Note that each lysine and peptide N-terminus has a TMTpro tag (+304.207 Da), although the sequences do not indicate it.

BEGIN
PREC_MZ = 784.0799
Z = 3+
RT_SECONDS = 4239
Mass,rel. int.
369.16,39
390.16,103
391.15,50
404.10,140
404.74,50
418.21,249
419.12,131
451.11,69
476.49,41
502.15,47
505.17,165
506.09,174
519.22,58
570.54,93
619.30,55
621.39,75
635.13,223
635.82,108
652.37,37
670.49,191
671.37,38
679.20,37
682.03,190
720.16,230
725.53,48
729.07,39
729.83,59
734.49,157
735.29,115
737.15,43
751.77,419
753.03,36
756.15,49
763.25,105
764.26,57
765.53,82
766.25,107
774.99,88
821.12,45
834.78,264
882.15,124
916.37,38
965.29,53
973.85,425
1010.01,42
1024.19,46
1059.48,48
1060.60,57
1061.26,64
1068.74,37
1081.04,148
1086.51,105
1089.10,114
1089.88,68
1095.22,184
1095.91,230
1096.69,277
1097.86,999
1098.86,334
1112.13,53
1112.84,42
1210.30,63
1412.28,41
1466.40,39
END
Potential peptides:
  KFQQEAQAEYDQTR 99%
PTMs: only the fixed ones | Neutral mass: 2349.218 Da | Order taken from the database: A8-E9, Q12-R14
Fragment assignments: y3 +QTR at 404.10 | y4 +D at 519.22 | y5 +Y at 682.03 | y7 +AE at 882.15 | y8++ +Q at 506.09 | y9 +A at 1081.04 | y10 +E at 1210.30 | y12 +QQ at 1466.40 | b1 +K at 737.15 | b1++ at 369.16 | b4++ +FQQ at 570.54 | b5++ +E at 635.13 | b7++ +AQ at 734.49 | b9++ +AE at 834.78 | b10++ +Y at 916.37 | b11++ +D at 973.85

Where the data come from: Sample origin: Bacillus phage SPO1. Experimental condition: material: phage-infected cell lysate; extract: soluble protein after heat treatment (PISA); multiplexed conditions: buffer control, 3′3′-cGAMP 200 µM, 3′3′-cGG 200 µM; heat gradient 48–58 °C. Protein digestion was performed with trypsin. Mass spectrometer: Orbitrap Eclipse. Fragmentation method: CID. MS2 resolution: low (0.5 m/z tolerance).